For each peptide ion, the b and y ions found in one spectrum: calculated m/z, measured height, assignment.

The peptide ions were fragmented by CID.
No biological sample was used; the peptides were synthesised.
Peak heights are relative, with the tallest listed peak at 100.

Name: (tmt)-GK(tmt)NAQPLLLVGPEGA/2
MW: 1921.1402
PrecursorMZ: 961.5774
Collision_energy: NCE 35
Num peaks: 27
373.172 7 y4
430.193 13 y5
529.262 9 y6
584.366 21 b7^2+
640.908 58 b8^2+
642.346 17 y7
644.450 4 b2
697.450 94 b9^2+
746.984 100 b10^2+
755.430 4 y8
758.492 6 b3
775.495 43 b11^2+
818.485 2 y14^2+
824.022 4 b12^2+
829.530 9 b4
868.514 5 y9
888.543 29 b13^2+
917.054 14 b14^2+
1054.641 1 b6
1093.625 1 y11
1164.662 1 y12
1167.725 9 b7
1278.705 2 y13
1280.809 24 b8
1393.893 17 b9
1492.962 24 b10
1549.983 8 b11

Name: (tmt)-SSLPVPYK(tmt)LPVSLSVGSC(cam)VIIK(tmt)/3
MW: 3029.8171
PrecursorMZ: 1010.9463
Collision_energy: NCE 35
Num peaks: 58
301.726 1 y3^2+
317.202 2 b1
376.276 66 y1
404.234 19 b2
431.275 2 y5^2+
474.791 3 y6^2+
489.360 62 y2
503.302 2 y7^2+
517.318 56 b3
552.836 3 y8^2+
596.352 4 y9^2+
602.444 28 y3
614.371 15 b4
652.894 5 y10^2+
665.910 72 b8^2+
696.410 8 y11^2+
701.512 28 y4
713.440 60 b5
722.452 96 b9^2+
745.944 5 y12^2+
770.979 10 b10^2+
794.471 14 y13^2+
810.492 8 b6
820.513 44 b11^2+
851.013 25 y14^2+
861.543 23 y5
864.029 44 b12^2+
920.571 59 b13^2+
948.575 43 y6
964.087 51 b14^2+
973.556 58 b7
1013.621 4 b15^2+
1029.642 11 y15^2+
1042.132 17 b16^2+
1085.648 26 b17^2+
1104.665 28 y8
1111.173 9 y16^2+
1159.700 100 y17^2+
1165.663 21 b18^2+
1191.697 50 y9
1209.234 2 y18^2+
1215.198 26 b19^2+
1257.760 85 y19^2+
1271.740 54 b20^2+
1304.781 13 y10
1314.302 19 y20^2+
1328.282 47 b21^2+
1330.813 8 b8
1357.818 20 y21^2+
1391.813 46 y11
1443.898 22 b9
1490.881 3 y12
1587.934 67 y13
1640.019 4 b11
1701.018 11 y14
1727.051 2 b12
1840.135 2 b13
1927.167 3 b14

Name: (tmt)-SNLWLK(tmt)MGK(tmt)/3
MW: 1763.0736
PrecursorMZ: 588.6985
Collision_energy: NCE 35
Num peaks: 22
188.642 6 y1^2+
217.152 3 y2^2+
317.202 9 b1
376.276 49 y1
431.245 22 b2
433.297 40 y2
461.301 38 y4^2+
517.843 54 y5^2+
544.329 100 b3
564.338 50 y3
600.879 50 b6^2+
610.883 29 y6^2+
666.399 34 b7^2+
667.425 24 y7^2+
694.910 28 b8^2+
724.447 35 y8^2+
730.409 29 b4
843.493 18 b5
921.596 13 y4
1034.680 8 y5
1200.750 1 b6
1220.759 3 y6

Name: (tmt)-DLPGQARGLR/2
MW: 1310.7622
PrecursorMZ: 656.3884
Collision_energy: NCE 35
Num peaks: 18
345.197 27 b1
379.225 2 y7^2+
427.751 5 y8^2+
458.281 8 b2
484.280 100 b7^2+
501.326 2 y4
512.790 2 b8^2+
555.334 5 b3
569.333 10 b9^2+
572.363 4 y5
612.355 10 b4
700.421 1 y6
740.414 3 b5
757.443 2 y7
811.451 6 b6
854.495 9 y8
967.580 19 y9
1137.658 5 b9

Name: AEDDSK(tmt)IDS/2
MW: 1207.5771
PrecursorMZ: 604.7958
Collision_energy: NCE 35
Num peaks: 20
201.087 8 b2
221.077 6 y2
316.114 12 b3
334.161 9 y3
346.213 2 y4^2+
389.729 5 y5^2+
431.141 7 b4
438.219 27 b6^2+
447.243 3 y6^2+
494.761 45 b7^2+
504.756 18 y7^2+
518.173 13 b5
552.275 100 b8^2+
569.277 15 y8^2+
691.419 7 y4
778.451 10 y5
875.431 32 b6
893.478 4 y6
988.515 12 b7
1008.505 11 y7

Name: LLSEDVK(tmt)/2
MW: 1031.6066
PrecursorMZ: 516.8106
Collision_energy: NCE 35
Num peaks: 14
227.175 20 b2
314.207 11 b3
360.210 3 y4^2+
376.276 100 y1
403.727 24 y5^2+
443.250 16 b4
460.269 10 y6^2+
475.344 32 y2
558.277 16 b5
590.371 33 y3
657.345 29 b6
719.414 12 y4
806.446 72 y5
919.530 1 y6

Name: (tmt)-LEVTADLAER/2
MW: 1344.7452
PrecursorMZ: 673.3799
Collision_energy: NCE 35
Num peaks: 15
343.254 9 b1
375.199 1 y3
472.297 19 b2
488.283 94 y4
502.256 1 y9^2+
571.365 12 b3
603.310 9 y5
743.450 7 b5
775.394 6 y7
858.477 100 b6
874.463 18 y8
971.561 12 b7
1003.505 13 y9
1042.598 12 b8
1171.641 14 b9

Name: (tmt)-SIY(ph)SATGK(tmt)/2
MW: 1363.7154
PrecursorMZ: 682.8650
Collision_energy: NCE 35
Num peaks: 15
317.202 5 b1
376.276 10 y1
430.286 3 b2
433.297 5 y2
524.768 2 y7^2+
534.345 4 y3
605.382 6 y4
673.316 100 b3
692.414 5 y5
760.348 2 b4
831.385 2 b5
932.433 1 b6
935.444 5 y6
989.454 3 b7
1048.528 5 y7

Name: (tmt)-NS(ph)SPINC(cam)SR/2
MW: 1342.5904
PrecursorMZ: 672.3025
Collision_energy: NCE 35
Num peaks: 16
262.151 2 y2
344.213 13 b1
422.182 8 y3
500.700 39 y8^2+
511.211 14 b2
536.225 11 y4
598.244 3 b3
649.309 6 y5
695.296 1 b4
746.361 48 y6
808.380 9 b5
833.393 100 y7
922.423 7 b6
1000.392 3 y8
1082.454 2 b7
1169.486 1 b8